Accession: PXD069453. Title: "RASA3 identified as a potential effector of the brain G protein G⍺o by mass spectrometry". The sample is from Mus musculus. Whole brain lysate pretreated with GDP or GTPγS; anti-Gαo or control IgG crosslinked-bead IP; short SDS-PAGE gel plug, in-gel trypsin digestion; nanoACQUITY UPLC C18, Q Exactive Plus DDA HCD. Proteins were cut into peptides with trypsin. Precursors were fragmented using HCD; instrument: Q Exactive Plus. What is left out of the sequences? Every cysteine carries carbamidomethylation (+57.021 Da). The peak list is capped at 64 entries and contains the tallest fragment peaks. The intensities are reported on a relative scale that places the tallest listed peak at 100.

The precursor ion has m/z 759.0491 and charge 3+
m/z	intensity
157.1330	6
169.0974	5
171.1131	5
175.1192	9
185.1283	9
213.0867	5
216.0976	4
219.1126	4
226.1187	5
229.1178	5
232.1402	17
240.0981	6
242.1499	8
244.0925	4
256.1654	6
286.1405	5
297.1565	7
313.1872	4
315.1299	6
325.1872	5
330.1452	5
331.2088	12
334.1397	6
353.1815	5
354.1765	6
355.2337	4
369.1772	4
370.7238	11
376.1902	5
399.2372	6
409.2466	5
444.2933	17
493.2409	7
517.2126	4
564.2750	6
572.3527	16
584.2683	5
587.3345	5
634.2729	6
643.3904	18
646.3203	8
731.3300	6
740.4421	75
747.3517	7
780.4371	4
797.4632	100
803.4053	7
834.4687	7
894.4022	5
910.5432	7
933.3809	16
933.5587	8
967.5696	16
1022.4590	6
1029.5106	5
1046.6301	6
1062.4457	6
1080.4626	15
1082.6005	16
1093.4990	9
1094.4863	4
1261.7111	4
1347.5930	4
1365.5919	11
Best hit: VGPDSQFSDFLDGLGPAQLVGR [99%]
Backbone bonds with an ion: 15 of 21 | Source protein: Regulating synaptic membrane exocytosis protein 1 (Rims1, Q99NE5)
Peaks accounted for:
int. PA: 169.0974
int. GL: 171.1131
y1: 175.1192
int. PD: 213.0867
int. SQ: 216.0976
int. GPA: 226.1187
int. LD: 229.1178
y2: 232.1402
int. QL: 242.1499
int. LDG: 286.1405
int. PAQ: 297.1565
int. AQL: 313.1872
int. GLGP: 325.1872
y3: 331.2088
int. GPAQ: 354.1765
b4: 369.1772
y7^2+: 370.7238
int. DFL: 376.1902
y8^2+: 399.2372
y4: 444.2933
y5: 572.3527
b6: 584.2683
y6: 643.3904
b7: 731.3300
y7: 740.4421
y8-NH3: 780.4371
y8: 797.4632
y9: 910.5432
y10: 967.5696
b10-H2O: 1062.4457
b10: 1080.4626
y11: 1082.6005
b13-H2O: 1347.5930
b13: 1365.5919